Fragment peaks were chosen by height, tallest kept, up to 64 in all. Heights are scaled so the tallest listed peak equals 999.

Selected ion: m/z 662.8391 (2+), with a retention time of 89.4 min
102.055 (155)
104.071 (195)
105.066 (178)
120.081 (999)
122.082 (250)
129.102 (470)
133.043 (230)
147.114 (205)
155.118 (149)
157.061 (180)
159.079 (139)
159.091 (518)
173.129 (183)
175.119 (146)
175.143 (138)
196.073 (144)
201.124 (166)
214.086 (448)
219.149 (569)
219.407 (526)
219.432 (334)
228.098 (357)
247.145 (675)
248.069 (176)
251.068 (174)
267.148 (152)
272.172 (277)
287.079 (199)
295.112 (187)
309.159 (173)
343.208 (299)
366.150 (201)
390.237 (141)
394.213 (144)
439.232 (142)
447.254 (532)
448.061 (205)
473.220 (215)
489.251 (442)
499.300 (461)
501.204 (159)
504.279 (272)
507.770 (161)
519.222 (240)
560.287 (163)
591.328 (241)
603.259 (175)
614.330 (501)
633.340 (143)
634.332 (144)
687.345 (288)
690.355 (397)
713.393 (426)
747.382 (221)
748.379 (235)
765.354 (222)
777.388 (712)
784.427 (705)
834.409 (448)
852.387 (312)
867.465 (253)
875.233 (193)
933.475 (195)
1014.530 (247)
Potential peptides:
#1 VFFM(+15.99)AVDGVAPR [99%]
Mods: oxidation on M4
Precursor error: -0.7 ppm
Intensity explained: 31%
Order not shown by the fragments: V1-F2, G8-V9
Labelled peaks:
175.119	y1
272.172	y2
343.208	y3
499.300	y5
614.330	y6
713.393	y7
784.427	y8
247.145	b2
394.213	b3
867.465	y9-CH4SO
219.149	a2
366.150	internal FM(+15.99)A
120.081	imm. F

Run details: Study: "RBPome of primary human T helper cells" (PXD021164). Organism: Homo sapiens. Sample details: material: induced regulatory CD4+ T cells; treatment: UV crosslinking; extract: oligo-dT RNA interactome capture eluate, RNase treated. Protease used: trypsin. These are HCD spectra acquired on Q Exactive HF.